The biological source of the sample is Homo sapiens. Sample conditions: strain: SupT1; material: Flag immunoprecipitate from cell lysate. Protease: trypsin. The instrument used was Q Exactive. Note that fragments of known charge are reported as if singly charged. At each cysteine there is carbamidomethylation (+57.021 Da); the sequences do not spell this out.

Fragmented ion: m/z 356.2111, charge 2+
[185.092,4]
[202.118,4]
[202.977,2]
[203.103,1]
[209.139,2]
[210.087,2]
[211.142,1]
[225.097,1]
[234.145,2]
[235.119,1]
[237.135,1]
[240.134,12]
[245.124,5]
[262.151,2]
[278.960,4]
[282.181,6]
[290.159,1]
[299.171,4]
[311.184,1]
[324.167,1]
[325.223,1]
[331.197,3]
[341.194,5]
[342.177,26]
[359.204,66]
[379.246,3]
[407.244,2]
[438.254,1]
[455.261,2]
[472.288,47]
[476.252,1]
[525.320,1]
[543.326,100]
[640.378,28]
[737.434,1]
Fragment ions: 185.092 int(PS), 211.142 int(LP), 240.134 b3, 245.124 y2-NH3, 262.151 y2, 282.181 int(PAL), 341.194 y3-H2O, 342.177 y3-NH3, 359.204 y3, 455.261 y4-NH3, 472.288 y4, 525.320 y5-H2O, 543.326 y5, 640.378 y6
Peptide call: APALPSR - 98%
PTMs: none
Elemental formula: C31H54N10O9
Monoisotopic mass: 710.4075 Da
Precursor mass error: +0.2 ppm
Explained intensity: 88%
Cleavages seen: 5 of 6
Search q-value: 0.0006